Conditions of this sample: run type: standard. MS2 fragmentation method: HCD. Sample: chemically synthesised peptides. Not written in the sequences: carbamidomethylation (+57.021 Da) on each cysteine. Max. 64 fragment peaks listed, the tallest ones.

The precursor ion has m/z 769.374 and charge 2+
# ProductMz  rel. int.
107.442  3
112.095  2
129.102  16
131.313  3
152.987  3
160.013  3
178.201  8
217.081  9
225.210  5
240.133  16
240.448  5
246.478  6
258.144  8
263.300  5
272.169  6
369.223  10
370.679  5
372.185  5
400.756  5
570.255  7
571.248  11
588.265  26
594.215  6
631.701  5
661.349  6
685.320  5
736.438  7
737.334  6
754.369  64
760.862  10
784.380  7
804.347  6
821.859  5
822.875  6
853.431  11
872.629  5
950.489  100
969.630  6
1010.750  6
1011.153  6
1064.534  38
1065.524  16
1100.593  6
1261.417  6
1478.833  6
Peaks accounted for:
272.169,y(2)
369.223,y(3)
754.369,y(6)
853.431,y(7)
950.489,y(8)
1064.534,y(9)
661.349,y(11)++
217.081,b(2)
588.265,b(5)
685.320,b(6)
784.380,b(7)
737.334,y(6)-NH3
570.255,b(5)-H2O
760.862,p-NH3++
240.133,int EK-H2O
258.144,int EK
First choice: SEEKNPVPQCPPR
P(correct): 99%
Modified residues: only the fixed ones
Chemical formula: C64H104N20O22S
Calculated mass: 1536.7355 Da
Explained intensity: 65%
Bonds covered: 7 of 12
Neutral mass: 1536.733 Da
Stretches of unproven order: S1-E2, E3-K4, P8-C10, P12-R13